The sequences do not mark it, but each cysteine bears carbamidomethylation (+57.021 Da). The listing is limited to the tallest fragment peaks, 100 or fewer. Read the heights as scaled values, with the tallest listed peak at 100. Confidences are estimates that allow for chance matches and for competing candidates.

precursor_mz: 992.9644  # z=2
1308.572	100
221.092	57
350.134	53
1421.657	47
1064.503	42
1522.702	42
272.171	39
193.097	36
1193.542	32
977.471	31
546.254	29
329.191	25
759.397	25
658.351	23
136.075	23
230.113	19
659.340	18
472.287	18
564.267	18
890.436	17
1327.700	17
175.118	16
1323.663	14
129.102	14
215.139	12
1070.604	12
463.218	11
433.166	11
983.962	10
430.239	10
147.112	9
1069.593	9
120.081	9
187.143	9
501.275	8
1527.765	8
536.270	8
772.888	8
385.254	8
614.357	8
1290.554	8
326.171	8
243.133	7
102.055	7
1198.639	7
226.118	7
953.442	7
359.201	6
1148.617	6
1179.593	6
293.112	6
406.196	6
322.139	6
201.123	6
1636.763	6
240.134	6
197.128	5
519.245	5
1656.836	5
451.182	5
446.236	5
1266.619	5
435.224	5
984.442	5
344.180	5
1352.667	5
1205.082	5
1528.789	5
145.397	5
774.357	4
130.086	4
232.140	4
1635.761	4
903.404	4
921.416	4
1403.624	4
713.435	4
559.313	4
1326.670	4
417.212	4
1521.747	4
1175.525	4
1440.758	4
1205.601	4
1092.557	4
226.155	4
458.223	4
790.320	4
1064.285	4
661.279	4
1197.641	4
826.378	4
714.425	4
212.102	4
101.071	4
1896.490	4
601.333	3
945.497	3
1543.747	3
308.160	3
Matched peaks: 102.055: E immonium, 136.075: Y immonium, 175.118: y1+, 187.143: int. LT-CO, 193.097: a2+, 197.128: int. LT-H2O, 201.123: int. SL, 215.139: int. LT, 221.092: b2+, 243.133: int. EL, 272.171: y2+, 293.112: int. YE, 322.139: a3+, 326.171: int. ELT-H2O, 344.180: int. ELT, 350.134: b3+, 385.254: y3+, 406.196: int. YEL, 435.224: a4+, 463.218: b4+, 472.287: y4+, 536.270: a5+, 546.254: b5-H2O+, 564.267: b5+, 601.333: y5+, 658.351: y6+, 659.340: b6-H2O+, 759.397: y7+, 890.436: y8+, 903.404: b8-H2O+, 921.416: b8+, 977.471: y9+, 983.962: precursor-H2O++, 984.442: precursor-NH3++, 1064.503: y10+, 1175.525: y11-H2O+, 1193.542: y11+, 1290.554: y12-H2O+, 1308.572: y12+, 1421.657: y13+, 1522.702: y14+
Interpretation: GYELTIDESSMTGESLPR (very strong)
Mods: none; Theoretical neutral mass: 1983.9095 Da; Error: +2.4 ppm; Share of listed intensity explained: 68%; Bonds covered: 16 of 17; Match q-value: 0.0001; Observed mass: 1983.914 Da

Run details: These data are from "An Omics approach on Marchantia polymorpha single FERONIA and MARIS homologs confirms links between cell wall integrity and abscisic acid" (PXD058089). Organism: Marchantia polymorpha. Experimental condition: run type: fraction series; material: thallus with rhizoids; pooled conditions: Tak-1, Tak-2, Mpfer-1, Mpmri-1; extract: strong cation exchange fractionation; fraction: SCX fraction 5. Enzyme: trypsin. MS2 spectra: HCD, acquired on Q Exactive Plus.